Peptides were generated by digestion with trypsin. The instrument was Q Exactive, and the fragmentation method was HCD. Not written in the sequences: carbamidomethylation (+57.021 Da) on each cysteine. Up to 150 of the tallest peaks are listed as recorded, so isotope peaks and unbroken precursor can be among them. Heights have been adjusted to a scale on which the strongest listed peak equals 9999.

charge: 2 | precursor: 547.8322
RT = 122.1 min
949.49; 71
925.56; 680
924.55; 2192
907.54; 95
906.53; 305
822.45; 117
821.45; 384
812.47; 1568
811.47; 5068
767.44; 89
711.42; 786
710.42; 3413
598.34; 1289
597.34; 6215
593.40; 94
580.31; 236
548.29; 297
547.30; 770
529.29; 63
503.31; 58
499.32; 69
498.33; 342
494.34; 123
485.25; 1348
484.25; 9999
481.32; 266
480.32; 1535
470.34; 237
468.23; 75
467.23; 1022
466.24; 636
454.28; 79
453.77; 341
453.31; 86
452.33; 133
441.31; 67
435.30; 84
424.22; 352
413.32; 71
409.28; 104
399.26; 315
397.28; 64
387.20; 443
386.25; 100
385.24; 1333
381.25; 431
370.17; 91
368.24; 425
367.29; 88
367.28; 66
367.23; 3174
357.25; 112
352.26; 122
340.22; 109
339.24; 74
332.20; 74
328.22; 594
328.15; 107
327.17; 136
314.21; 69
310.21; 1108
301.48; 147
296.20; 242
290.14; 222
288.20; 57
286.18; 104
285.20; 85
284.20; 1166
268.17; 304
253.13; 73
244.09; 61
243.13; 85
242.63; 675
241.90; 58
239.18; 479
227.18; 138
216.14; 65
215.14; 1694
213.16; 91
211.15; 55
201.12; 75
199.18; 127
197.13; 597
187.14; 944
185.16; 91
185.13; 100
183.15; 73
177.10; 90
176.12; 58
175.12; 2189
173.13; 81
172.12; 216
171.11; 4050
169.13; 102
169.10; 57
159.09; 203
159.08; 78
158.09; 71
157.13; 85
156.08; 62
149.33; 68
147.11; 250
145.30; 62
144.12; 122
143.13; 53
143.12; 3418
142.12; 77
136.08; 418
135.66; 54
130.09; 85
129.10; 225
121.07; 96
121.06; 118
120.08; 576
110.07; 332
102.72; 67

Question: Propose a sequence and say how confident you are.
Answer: AVLTILPPDR (near certain)

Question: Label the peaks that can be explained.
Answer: 143.12 (a(2)), 144.12 (a(2) M+1), 158.09 (y(1)-NH3), 171.11 (b(2)), 172.12 (b(2) M+1), 175.12 (y(1)), 176.12 (y(1) M+1), 183.15 (internal-LP-CO), 185.16 (internal-VL-CO), 187.14 (internal-LT-CO), 197.13 (internal-LT-H2O), 199.18 (internal-IL-CO), 211.15 (internal-LP), 213.16 (internal-VL), 215.14 (internal-LT), 216.14 (internal-LT M+1), 227.18 (internal-IL), 284.20 (b(3)), 285.20 (b(3) M+1), 290.14 (y(2)), 296.20 (internal-VLT-H2O), 310.21 (internal-LTI-H2O), 314.21 (internal-VLT), 328.22 (internal-LTI), 357.25 (a(4)), 367.23 (b(4)-H2O), 368.24 (b(4)-H2O M+1), 370.17 (y(3)-NH3), 385.24 (b(4)), 386.25 (b(4) M+1), 387.20 (y(3)), 441.31 (internal-LTIL), 453.77 (y(8)-H2O 2+), 466.24 (y(4)-H2O), 467.23 (y(4)-NH3), 468.23 (y(4)-NH3 M+1), 470.34 (a(5)), 480.32 (b(5)-H2O), 481.32 (b(5)-H2O M+1), 484.25 (y(4)), 485.25 (y(4) M+1), 498.33 (b(5)), 503.31 (y(9)-H2O 2+), 580.31 (y(5)-NH3), 593.40 (b(6)-H2O), 597.34 (y(5)), 598.34 (y(5) M+1), 710.42 (y(6)), 711.42 (y(6) M+1), 811.47 (y(7)), 812.47 (y(7) M+1), 906.53 (y(8)-H2O), 907.54 (y(8)-H2O M+1), 924.55 (y(8)), 925.56 (y(8) M+1)